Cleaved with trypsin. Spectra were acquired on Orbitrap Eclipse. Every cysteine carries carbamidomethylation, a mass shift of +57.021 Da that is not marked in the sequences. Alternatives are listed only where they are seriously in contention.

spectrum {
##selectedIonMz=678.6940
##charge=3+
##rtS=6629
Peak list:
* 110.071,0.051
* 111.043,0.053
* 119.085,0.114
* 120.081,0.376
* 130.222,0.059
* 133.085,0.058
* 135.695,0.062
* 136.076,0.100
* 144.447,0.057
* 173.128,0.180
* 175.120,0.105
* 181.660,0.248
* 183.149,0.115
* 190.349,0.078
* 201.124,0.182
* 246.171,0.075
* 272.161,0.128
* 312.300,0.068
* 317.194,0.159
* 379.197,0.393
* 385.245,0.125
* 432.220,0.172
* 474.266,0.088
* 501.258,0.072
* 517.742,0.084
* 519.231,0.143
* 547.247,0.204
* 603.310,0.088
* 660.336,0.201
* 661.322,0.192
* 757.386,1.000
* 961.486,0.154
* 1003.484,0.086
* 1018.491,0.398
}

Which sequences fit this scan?
SLALVAFGTGVGGFPLDDAAR
Probability correct: 99%

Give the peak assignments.
120.081 [imm(F)], 173.128 [a2+], 175.120 [y1+], 201.124 [b2+], 272.161 [b3+], 317.194 [y3+], 379.197 [y7++], 385.245 [b4+], 432.220 [y4+], 547.247 [y5+], 660.336 [y6+], 757.386 [y7+], 961.486 [y9+], 1018.491 [y10+]